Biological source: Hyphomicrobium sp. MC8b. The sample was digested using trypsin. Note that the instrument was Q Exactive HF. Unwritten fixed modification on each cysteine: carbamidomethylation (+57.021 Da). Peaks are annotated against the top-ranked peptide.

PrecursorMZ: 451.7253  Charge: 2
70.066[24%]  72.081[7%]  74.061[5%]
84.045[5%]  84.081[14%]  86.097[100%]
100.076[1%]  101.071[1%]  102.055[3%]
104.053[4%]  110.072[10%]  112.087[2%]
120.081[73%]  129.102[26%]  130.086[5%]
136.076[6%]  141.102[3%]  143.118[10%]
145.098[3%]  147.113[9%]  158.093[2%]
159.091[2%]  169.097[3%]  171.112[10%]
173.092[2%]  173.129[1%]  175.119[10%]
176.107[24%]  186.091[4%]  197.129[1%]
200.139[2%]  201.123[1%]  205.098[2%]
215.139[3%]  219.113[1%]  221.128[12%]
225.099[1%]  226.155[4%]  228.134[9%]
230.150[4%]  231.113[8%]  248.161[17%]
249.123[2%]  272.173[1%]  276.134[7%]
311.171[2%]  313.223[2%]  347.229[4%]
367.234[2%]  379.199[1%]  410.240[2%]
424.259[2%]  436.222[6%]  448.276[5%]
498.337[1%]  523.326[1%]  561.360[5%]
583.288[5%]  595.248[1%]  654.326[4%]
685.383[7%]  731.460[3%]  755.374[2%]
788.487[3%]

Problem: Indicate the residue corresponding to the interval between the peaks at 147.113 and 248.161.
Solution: A difference of 101.048 is observed; it matches threonine (T), residue mass 101.048.

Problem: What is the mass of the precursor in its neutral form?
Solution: 901.436 Da, obtained as 2 × (m/z − 1.00728).

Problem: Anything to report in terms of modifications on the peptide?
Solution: No.

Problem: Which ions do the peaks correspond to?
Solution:
y1	147.113
y2	248.161
y3	379.199
y4	436.222
y5	583.288
y6	654.326
y7	755.374
b2	249.123
y1-H2O	129.102
y1-NH3	130.086
y2-H2O	230.150
b2-H2O	231.113
a2	221.128
int AFG	276.134
immonium T	74.061
immonium K-NH3	84.081
immonium M	104.053
immonium F	120.081

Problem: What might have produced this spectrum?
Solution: FTAFGMTK
Estimated probability: 99%
Other candidates: -